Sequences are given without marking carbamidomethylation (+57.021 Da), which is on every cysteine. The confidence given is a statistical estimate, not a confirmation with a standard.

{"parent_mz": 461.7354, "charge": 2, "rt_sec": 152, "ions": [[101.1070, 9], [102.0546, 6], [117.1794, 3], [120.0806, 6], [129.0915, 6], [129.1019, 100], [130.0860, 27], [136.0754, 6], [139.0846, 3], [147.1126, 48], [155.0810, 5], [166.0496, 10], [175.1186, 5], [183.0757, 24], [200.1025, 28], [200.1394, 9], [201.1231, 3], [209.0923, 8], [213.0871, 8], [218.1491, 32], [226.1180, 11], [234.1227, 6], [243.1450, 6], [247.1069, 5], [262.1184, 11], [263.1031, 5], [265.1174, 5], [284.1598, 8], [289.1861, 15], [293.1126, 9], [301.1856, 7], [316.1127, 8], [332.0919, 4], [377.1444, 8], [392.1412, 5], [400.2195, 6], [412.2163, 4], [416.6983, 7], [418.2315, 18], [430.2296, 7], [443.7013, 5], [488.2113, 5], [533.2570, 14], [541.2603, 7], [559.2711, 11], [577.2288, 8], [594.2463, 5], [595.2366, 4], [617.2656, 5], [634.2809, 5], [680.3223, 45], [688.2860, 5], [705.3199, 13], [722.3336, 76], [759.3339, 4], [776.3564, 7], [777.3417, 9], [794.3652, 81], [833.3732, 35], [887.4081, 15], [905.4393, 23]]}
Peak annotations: 147.11 -> y1 | 218.15 -> y2 | 289.19 -> y3 | 418.23 -> y4 | 533.26 -> y5 | 680.32 -> y6 | 794.37 -> y7 | 243.15 -> b2 | 634.28 -> b5 | 705.32 -> b6 | 776.36 -> b7 | 129.10 -> y1-H2O | 130.09 -> y1-NH3 | 200.14 -> y2-H2O | 201.12 -> y2-NH3 | 400.22 -> y4-H2O | 777.34 -> y7-NH3 | 226.12 -> b2-NH3 | 488.21 -> b4-NH3 | 688.29 -> b6-NH3 | 759.33 -> b7-NH3 | 101.11 -> a1 | 234.12 -> internal NF-CO | 262.12 -> internal NF | 263.10 -> internal FD | 316.11 -> internal DEA | 377.14 -> internal NFD | 102.05 -> immonium E | 120.08 -> immonium F
Best hit: KNFDEAAK
P(correct): 0.99
Other candidates: none in contention
Modifications: none
Cleavages seen: 7 of 7
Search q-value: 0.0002

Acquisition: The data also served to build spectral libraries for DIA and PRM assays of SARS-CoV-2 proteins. Proteolytic enzyme: trypsin. Instrument of acquisition: Orbitrap Fusion Lumos.